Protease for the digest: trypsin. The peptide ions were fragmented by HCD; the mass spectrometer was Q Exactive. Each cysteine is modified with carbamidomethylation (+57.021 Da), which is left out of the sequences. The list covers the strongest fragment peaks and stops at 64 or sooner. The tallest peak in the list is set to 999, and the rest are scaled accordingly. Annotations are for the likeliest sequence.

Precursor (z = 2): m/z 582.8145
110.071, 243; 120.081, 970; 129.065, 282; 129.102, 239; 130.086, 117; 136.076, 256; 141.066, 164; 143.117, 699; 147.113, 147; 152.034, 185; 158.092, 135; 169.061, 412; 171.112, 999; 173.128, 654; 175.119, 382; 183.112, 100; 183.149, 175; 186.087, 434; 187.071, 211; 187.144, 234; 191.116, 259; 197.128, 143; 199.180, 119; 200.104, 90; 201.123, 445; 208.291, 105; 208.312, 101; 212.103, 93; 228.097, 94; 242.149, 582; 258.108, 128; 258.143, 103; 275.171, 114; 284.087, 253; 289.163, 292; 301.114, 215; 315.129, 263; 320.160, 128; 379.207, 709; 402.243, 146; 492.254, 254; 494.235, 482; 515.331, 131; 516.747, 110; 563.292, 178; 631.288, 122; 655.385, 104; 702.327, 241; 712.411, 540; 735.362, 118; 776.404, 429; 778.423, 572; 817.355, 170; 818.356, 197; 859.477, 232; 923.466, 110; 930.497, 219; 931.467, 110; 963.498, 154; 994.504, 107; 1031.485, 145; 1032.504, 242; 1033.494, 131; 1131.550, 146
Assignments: [(120.08, "imm. F"), (143.12, "a(2)"), (158.09, "y(1)-NH3"), (171.11, "b(2)"), (175.12, "y(1)"), (242.15, "b(3)"), (289.16, "y(3)"), (402.24, "y(4)"), (515.33, "y(5)"), (655.39, "y(7)-CH4SO"), (712.41, "y(8)-CH4SO"), (776.40, "y(8)"), (859.48, "y(9)-CH4SO"), (923.47, "y(9)"), (994.50, "y(10)")]
Assignment: VAAFGGM[Oxidation]LIGGR (confidence 0.99)
Mods: oxidation on M7 | Molecular formula: C51H85N15O14S | Mass error: +2.0 ppm | Explained intensity: 35% | Precursor neutral mass: 1163.614 Da